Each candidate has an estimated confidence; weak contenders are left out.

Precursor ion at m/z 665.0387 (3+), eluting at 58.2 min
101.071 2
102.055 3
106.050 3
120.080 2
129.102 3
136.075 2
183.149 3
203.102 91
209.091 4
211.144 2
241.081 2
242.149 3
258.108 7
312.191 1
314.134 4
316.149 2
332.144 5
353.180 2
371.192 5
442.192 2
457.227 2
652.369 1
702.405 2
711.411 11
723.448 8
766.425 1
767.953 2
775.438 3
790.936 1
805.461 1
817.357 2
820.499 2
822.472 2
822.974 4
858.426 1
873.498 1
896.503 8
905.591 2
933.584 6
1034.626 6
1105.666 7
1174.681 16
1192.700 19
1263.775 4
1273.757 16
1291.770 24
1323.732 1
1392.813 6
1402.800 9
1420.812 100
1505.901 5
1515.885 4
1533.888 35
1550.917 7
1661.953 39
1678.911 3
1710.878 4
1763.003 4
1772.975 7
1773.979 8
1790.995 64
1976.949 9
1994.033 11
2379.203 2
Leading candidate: DKLRPIPITASVEIQEPS
Match probability: 0.99
Next best: none in contention
Formula: C88H149N23O29
Calculated mass: 1992.0892 Da
Error: +2.6 ppm
Matched intensity: 86%
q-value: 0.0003
Protein: Integrin alpha-6 (ITGA6, E1BFQ6)
Taxon: Bos taurus
Precursor neutral mass: 1992.094 Da
Ion assignments:
1420.812  b13
203.102  y2
1790.995  b16
1661.953  b15
1533.888  b14
1291.770  b12
1192.700  b11
1174.681  b11-H2O
1273.757  b12-H2O
1402.800  b13-H2O
1773.979  b16-NH3
723.448  b6
258.108  internal QE
1105.666  b10
1772.975  b16-H2O
1392.813  a13
933.584  b8
1034.626  b9
1505.901  a14
332.144  y3
371.192  internal EIQ
1763.003  a16
1515.885  b14-H2O
314.134  y3-H2O
1263.775  a12
822.974  b15-NH3++
106.050  y1
242.149  internal IQ
102.055  immonium E
183.149  internal PI-CO
211.144  internal PI
101.071  immonium Q
316.149  internal SVE
820.499  b7
905.591  a8
442.192  y4-H2O
353.180  internal EIQ-H2O
822.472  b15-H2O++
312.191  internal PIT

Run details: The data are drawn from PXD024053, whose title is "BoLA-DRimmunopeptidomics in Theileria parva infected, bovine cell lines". The analysed material came from Bos taurus. Digestion: none; peptides measured without protease treatment.